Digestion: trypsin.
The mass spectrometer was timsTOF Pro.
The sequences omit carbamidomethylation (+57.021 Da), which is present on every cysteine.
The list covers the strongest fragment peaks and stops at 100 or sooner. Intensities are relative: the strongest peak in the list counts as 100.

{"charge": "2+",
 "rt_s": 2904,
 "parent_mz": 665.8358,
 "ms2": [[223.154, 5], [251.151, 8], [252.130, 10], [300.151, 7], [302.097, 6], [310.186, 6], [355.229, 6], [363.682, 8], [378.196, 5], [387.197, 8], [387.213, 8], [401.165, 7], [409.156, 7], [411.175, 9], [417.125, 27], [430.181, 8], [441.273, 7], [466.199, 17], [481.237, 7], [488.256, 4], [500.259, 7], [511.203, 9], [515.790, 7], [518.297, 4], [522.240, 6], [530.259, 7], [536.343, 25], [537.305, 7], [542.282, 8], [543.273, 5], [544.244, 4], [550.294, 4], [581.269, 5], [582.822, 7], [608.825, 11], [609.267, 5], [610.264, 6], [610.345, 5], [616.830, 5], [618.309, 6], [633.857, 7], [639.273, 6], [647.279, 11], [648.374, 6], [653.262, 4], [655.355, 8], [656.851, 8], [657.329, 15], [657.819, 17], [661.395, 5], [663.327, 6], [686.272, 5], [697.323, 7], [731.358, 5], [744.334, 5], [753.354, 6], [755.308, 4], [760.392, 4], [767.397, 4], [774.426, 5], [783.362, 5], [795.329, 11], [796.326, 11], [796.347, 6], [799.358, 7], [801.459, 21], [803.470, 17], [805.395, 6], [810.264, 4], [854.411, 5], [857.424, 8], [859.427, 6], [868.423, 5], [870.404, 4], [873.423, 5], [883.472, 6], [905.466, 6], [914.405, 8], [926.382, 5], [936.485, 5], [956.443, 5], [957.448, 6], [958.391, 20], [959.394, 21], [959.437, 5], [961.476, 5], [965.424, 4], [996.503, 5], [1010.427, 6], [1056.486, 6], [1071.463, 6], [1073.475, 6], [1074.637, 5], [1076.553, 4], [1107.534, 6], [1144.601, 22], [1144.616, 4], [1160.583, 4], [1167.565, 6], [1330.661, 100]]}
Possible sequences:
1) DADDIHQYLLK | 99%
Mods: none; Molecular formula: C59H91N15O20; Calculated monoisotopic mass: 1329.6565 Da; Neutral mass: 1329.657 Da
Fragment ions:
- 1330.66: precursor
- 417.13: b4
- 536.34: y4
- 1144.60: y9
- 959.39: b8 isotope
- 801.46: y6
- 958.39: b8
- 657.33: precursor-NH3++
- 795.33: b7
- 796.33: b7 isotope
- 1071.46: b9
- 302.10: b3